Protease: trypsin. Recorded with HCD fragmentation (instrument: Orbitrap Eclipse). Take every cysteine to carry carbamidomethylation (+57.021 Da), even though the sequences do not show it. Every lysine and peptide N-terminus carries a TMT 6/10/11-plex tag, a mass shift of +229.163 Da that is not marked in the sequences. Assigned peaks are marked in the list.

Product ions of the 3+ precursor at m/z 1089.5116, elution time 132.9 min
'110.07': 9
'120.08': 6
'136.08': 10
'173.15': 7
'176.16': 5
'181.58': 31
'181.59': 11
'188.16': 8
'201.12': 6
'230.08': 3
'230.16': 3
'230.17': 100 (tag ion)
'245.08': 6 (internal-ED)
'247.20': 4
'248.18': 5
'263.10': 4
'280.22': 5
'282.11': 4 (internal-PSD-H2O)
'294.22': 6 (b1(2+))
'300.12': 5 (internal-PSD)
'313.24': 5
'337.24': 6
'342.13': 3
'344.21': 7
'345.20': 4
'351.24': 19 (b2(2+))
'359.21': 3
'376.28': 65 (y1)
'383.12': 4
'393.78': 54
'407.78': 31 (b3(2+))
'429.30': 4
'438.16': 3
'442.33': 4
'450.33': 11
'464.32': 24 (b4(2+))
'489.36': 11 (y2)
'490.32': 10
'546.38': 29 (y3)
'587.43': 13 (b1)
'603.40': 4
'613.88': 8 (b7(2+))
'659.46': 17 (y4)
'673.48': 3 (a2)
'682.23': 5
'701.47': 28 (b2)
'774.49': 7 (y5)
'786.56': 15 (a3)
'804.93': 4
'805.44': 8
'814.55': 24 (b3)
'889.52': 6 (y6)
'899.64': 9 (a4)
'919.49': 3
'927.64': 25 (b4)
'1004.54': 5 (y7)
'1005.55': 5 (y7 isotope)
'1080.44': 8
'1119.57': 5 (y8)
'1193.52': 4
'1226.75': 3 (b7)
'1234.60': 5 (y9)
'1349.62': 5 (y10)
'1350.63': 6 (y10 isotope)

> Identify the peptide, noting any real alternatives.
KNILPSDS(ph)S(ph)EDLDDDDDDLGLK
P(correct): 95%